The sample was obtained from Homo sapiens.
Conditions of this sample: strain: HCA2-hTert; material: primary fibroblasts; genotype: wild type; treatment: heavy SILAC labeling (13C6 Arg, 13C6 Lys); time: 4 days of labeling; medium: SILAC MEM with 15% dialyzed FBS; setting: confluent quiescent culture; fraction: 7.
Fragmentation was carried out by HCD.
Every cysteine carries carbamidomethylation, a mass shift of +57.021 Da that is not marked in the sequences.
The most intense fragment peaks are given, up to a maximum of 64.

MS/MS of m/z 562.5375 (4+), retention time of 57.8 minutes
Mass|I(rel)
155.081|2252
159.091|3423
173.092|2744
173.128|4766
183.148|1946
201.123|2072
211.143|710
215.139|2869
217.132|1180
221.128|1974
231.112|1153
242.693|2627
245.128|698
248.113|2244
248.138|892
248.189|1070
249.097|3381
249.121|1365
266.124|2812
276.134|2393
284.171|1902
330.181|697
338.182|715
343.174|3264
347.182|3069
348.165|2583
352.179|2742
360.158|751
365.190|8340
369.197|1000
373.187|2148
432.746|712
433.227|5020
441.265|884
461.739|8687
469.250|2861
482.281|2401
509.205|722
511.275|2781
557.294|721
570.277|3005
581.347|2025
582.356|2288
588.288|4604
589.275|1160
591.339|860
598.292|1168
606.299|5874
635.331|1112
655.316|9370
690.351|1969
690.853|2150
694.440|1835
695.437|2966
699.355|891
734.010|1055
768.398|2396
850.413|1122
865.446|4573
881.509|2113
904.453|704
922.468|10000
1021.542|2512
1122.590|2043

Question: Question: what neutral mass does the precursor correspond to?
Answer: The calculation (m/z − 1.00728) × 4 returns 2246.121 Da.

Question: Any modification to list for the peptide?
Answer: Nope.

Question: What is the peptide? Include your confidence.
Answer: QHVPGSPFQFTVGPLGEGGAHK (prob. 0.99)

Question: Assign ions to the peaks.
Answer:
| m/z | ion |
|---|---|
| 922.468 | y10 |
| 655.316 | y7 |
| 461.739 | y10(2+) |
| 365.190 | b3 |
| 606.299 | b6 |
| 433.227 | y9(2+) |
| 173.128 | int TV-CO |
| 588.288 | b6-H2O |
| 865.446 | y9 |
| 249.097 | b2-NH3 |
| 343.174 | b7-H2O(2+) |
| 347.182 | b3-H2O |
| 469.250 | y5 |
| 266.124 | b2 |
| 511.275 | y11(2+) |
| 352.179 | b7(2+) |
| 348.165 | b3-NH3 |
| 1021.542 | y11 |
| 768.398 | y8 |
| 276.134 | int FQ |
| 155.081 | int PG |
| 248.113 | b2-H2O |
| 690.853 | y14-NH3(2+) |
| 373.187 | int PFQ |
| 201.123 | int TV |
| 1122.590 | y12 |
| 221.128 | int FT-CO |
| 690.351 | y14-H2O(2+) |
| 183.148 | int PL-CO |
| 284.171 | y2 |
| 249.121 | int FT |
| 217.132 | int PF-CO |
| 598.292 | y6 |
| 589.275 | b6-NH3 |
| 231.112 | int FT-H2O |
| 850.413 | b8 |
| 635.331 | y13(2+) |
| 248.138 | int FQ-CO |
| 699.355 | y14(2+) |
| 338.182 | y3-NH3 |
| 211.143 | int PL |
| 904.453 | y10-H2O |
| 245.128 | int PF |

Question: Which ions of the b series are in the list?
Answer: b2, b3, b6, b7 and b8.

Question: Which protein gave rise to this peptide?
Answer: Filamin-A (FLNA, P21333), residues 2219 to 2240 (not unique: other genes encoding it, 1).

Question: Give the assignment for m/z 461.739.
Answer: The ion at m/z 461.739 is y10(2+), corresponding to the last 10 residues (GPLGEGGAHK), charge 2+.

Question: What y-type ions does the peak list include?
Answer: y2, y5, y6, y7, y8, y9, y10, y11, y12, y13 and y14.